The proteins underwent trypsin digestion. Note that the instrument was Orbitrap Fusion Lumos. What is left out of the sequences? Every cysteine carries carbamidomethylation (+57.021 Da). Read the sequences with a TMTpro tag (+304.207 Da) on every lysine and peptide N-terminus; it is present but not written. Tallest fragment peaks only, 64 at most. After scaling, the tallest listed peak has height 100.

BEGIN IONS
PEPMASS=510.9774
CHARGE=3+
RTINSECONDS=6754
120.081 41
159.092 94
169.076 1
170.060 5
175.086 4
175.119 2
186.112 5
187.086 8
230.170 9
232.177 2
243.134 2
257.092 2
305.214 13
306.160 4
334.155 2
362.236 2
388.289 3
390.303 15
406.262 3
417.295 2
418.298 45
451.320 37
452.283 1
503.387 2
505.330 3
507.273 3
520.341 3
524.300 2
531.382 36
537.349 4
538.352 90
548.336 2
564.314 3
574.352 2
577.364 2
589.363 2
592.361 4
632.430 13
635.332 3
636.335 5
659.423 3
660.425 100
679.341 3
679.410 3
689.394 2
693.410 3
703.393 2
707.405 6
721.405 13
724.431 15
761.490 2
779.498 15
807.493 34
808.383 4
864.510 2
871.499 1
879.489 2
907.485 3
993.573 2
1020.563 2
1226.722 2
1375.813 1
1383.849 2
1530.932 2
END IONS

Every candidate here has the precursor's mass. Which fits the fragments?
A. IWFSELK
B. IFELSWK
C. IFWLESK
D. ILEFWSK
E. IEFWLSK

Which one? D, ILEFWSK.

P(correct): 99%
Peak assignments: 120.081 -> F immonium | 159.092 -> W immonium | 243.134 -> int(LE) | 305.214 -> intact tag | 306.160 -> int(FW-CO) | 334.155 -> int(FW) | 390.303 -> a1 | 418.298 -> b1 | 451.320 -> y1 | 503.387 -> a2 | 520.341 -> y2-H2O | 531.382 -> b2 | 538.352 -> y2 | 632.430 -> a3 | 660.425 -> b3 | 707.405 -> y3-NH3 | 724.431 -> y3 | 779.498 -> a4 | 807.493 -> b4 | 871.499 -> y4 | 993.573 -> b5